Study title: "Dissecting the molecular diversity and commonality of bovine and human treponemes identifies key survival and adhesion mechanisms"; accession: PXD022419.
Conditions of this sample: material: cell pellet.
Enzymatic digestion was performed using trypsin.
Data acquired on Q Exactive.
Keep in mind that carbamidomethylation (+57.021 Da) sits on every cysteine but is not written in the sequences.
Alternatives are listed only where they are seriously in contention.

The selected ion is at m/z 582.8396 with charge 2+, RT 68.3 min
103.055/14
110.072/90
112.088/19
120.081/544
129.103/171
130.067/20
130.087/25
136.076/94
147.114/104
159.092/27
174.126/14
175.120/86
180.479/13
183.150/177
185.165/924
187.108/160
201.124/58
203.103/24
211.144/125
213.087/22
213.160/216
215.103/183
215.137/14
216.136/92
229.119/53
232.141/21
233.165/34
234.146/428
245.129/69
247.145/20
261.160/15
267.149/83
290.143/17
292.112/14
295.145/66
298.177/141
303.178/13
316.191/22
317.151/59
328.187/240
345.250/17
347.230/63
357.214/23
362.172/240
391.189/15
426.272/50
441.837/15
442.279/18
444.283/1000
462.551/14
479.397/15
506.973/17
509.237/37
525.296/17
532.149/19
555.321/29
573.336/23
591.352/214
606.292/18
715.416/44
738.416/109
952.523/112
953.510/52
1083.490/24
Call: VIDVFFPLSK - 99%
Elemental formula: C58H89N11O14
Precursor error: +4.8 ppm
Bond coverage: 8 of 9
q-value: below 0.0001
Order not fixed by the main ion series: V1-I2
Peaks accounted for:
ion	m/z
immonium F	120.081
y1-H2O	129.103
y1-NH3	130.087
y1	147.114
PL-CO internal	183.150
a2	185.165
DV-CO internal	187.108
LS internal	201.124
PL internal	211.144
b2	213.160
DV internal	215.103
y2-H2O	216.136
ID internal	229.119
y2	234.146
FP internal	245.129
VF internal	247.145
FF-CO internal	267.149
FF internal	295.145
PLS internal	298.177
b3	328.187
y3	347.230
DVF internal	362.172
y4-H2O	426.272
y4	444.283
y5	591.352
y6	738.416
y8	952.523